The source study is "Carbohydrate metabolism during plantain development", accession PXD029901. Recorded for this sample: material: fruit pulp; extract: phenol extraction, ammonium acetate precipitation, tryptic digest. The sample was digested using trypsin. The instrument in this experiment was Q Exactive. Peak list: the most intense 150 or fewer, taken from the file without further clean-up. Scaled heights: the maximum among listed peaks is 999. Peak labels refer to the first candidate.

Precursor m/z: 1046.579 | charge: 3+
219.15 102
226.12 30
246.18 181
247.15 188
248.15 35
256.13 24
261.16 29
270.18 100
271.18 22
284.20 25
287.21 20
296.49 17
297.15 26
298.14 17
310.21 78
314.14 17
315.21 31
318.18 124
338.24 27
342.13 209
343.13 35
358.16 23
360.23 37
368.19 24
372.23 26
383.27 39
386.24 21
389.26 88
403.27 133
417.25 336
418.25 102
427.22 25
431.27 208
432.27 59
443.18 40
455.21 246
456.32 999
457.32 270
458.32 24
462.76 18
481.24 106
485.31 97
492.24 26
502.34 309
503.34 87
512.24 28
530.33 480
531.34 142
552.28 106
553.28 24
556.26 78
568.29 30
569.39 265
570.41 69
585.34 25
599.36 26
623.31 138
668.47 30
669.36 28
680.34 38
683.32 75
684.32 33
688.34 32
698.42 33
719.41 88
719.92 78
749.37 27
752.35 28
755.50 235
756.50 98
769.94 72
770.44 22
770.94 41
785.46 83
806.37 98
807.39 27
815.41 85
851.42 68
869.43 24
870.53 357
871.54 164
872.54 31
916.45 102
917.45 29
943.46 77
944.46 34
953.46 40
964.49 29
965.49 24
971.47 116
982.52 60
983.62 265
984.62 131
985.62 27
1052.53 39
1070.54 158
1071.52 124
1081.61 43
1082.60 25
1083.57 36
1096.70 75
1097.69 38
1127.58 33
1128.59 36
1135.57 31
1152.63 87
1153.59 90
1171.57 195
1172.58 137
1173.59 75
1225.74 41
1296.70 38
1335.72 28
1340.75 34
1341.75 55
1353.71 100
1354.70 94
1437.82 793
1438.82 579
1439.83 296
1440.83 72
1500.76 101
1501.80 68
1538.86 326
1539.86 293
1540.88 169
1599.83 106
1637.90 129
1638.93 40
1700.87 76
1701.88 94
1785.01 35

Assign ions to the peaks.
y4+ at 456.32; y13+ at 1437.82; y13+ isotope at 1438.82; b5+ at 530.33; y8+ at 870.53; b4+ at 417.25; y14+ at 1538.86; a5+ at 502.34; y13+ 2nd isotope at 1439.83; y14+ isotope at 1539.86; y4+ isotope at 457.32; y5+ at 569.39; y9+ at 983.62; internal-PDEL at 455.21; y7+ at 755.50; internal-PDE at 342.13; internal-FLGL at 431.27; b2+ at 247.15; y2+ at 246.18; y14+ 2nd isotope at 1540.88; y8+ isotope at 871.54; b5+ isotope at 531.34; y9+ isotope at 984.62; y15+ at 1637.90; internal-FLG at 318.18; internal-PASPQA at 552.28; internal-PASPQ at 481.24; b17+ at 1599.83; b4+ isotope at 418.25; a2+ at 219.15; b16+ at 1500.76; b15+ at 1353.71; y7+ isotope at 756.50; b18+ isotope at 1701.88; y13++ at 719.41; a4+ at 389.26; a5+ isotope at 503.34; b12+ at 1152.63; b8+ at 785.46; internal-VLP at 310.21; y13++ isotope at 719.92; b18+ at 1700.87; y10+ at 1096.70; internal-PDELID at 683.32; y14++ at 769.94; y13+ 3rd isotope at 1440.83; internal-FLGL isotope at 432.27; y12+ isotope at 1341.75; b11+ at 1081.61; y11+ at 1225.74; y14++ 2nd isotope at 770.94; internal-TPDE at 443.18; y10+ isotope at 1097.69; b14+ at 1296.70; b3+ at 360.23; y22++ at 1128.59; internal-PDE isotope at 343.13; y16+ at 1785.01; y12+ at 1340.75; internal-PDELID isotope at 684.32; b7+ at 698.42; y8+ 2nd isotope at 872.54; internal-PDELI at 568.29; internal-PQ at 226.12; y6+ at 668.47; internal-FL at 261.16; internal-PQAAGS at 512.24; b15-H2O+ at 1335.72; y9+ 2nd isotope at 985.62; internal-PQA at 297.15; internal-LGL at 284.20; internal-PQAA at 368.19; y4+ 2nd isotope at 458.32; internal-PAS at 256.13; internal-PASPQA isotope at 553.28; y14++ isotope at 770.44; internal-TPD at 314.14

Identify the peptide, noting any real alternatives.
VFLGLPASPQAAGSGFVTPDELIDSVLPIVK, 99%

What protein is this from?
chitinase (GSMUA_94060.1, A0A8D6ZNU5, Musa acuminata), residues 261 to 291; number of other genes with the same peptide: 1.